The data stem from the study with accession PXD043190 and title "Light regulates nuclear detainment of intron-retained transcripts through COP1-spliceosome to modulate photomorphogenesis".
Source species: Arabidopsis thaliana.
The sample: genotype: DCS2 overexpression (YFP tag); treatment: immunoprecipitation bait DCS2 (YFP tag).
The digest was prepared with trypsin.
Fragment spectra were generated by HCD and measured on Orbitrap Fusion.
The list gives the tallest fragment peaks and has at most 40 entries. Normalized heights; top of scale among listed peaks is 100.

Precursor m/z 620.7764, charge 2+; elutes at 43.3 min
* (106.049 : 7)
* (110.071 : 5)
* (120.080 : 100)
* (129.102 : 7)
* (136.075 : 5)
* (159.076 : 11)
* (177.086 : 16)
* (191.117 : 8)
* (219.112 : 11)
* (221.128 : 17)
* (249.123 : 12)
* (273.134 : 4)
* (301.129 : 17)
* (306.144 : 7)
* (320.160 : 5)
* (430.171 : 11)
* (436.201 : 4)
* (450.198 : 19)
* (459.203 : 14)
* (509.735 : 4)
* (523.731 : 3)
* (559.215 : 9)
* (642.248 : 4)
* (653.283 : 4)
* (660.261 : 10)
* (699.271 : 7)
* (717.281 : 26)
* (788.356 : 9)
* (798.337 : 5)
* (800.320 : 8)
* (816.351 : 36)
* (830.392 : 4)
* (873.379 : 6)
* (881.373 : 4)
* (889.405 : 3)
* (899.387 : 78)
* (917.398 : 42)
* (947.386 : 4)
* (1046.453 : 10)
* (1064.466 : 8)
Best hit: YHEETGVTFAS
Estimated probability: 99%
Modifications: none; Elemental formula: C55H77N13O20; Matched intensity: 92%; Backbone bonds with an ion: 9 of 10; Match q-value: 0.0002; Measured neutral mass: 1239.538 Da; Peptide ends: one end was not made by the enzyme
Peak labels:
106.049: y1
177.086: y2
301.129: b2
430.171: b3
559.215: b4
660.261: b5
717.281: b6
816.351: b7
917.398: b8
459.203: b8^2
1064.466: b9
159.076: y2-H2O
306.144: y3-H2O
642.248: b5-H2O
699.271: b6-H2O
798.337: b7-H2O
899.387: b8-H2O
450.198: b8-H2O^2
1046.453: b9-H2O
523.731: b9-H2O^2
273.134: a2
788.356: a7
889.405: a8
191.117: int FA-CO
219.112: int FA
221.128: int TF-CO
249.123: int TF
320.160: int TFA
110.071: immonium H
120.080: immonium F
136.075: immonium Y